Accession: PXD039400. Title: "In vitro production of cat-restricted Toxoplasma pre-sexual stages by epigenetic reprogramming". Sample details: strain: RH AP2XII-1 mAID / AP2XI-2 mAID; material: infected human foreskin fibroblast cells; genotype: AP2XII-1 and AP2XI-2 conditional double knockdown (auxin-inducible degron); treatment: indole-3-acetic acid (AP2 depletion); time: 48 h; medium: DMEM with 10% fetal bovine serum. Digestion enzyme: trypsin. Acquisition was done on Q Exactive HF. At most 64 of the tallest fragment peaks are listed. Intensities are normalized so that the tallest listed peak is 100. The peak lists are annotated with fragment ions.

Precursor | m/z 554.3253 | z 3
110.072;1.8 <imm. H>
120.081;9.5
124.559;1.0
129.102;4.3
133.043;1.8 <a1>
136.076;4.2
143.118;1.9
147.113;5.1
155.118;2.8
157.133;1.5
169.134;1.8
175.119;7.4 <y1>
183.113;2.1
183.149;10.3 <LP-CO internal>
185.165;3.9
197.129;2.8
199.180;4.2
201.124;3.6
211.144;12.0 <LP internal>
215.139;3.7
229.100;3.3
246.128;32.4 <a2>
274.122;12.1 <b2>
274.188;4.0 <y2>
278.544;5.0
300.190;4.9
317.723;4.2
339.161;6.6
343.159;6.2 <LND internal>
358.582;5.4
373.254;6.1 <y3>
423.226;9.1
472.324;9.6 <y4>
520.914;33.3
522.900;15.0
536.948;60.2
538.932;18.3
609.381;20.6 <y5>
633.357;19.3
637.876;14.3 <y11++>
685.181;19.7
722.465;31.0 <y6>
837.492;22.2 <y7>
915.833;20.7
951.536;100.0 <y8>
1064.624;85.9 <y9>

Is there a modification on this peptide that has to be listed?
Yep: carbamidomethylation on C1.

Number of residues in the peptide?
The peptide is 14 residues long.

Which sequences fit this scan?
C(cam)ILPLLNDLHVVVR (confidence 99%)

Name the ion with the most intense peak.
Ion: y8. m/z: 951.536. Corresponds to the last 8 residues (NDLHVVVR), charge 1+.

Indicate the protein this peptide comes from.
Aquarius, putative (BN1205_099500, A0A0F7V597, Toxoplasma gondii), residues 617 to 630 (other genes whose proteins hold it: 1).

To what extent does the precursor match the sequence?
The error is +2.8 ppm, given a calculated m/z of 554.3238.

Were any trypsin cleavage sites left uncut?
It has none.